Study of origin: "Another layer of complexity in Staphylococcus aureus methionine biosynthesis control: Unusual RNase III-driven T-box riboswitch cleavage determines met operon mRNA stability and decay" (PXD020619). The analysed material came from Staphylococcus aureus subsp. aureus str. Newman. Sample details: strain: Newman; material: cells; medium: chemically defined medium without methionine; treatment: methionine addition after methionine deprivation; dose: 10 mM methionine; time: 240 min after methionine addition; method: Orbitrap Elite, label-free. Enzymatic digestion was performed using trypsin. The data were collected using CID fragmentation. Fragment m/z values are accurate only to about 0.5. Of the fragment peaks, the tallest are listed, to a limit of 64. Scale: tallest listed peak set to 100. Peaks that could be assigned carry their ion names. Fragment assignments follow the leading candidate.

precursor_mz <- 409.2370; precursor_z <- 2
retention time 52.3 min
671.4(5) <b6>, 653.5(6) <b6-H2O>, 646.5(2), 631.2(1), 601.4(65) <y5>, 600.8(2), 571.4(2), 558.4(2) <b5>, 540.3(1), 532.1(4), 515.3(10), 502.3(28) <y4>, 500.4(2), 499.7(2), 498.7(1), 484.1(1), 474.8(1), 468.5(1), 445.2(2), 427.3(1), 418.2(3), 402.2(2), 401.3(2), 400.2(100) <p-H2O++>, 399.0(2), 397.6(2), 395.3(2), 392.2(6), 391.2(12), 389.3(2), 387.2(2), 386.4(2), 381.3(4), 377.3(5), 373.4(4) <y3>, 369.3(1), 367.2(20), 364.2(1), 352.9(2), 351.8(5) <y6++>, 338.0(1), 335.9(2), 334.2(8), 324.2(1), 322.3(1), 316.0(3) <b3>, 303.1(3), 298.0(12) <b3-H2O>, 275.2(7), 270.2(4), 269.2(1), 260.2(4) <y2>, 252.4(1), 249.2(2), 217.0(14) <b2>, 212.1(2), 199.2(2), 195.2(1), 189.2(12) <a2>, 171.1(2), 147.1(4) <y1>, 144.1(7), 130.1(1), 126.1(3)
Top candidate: DTVEILK - 99%
Chemical formula: C36H64N8O13 | Calculated monoisotopic mass: 816.4593 Da | Mass error: +0.2 ppm | Explained intensity: 63% | Bonds covered: 6 of 6 | Protein's organism: Staphylococcus aureus | Neutral mass: 816.459 Da | Residues whose order the peaks leave open: none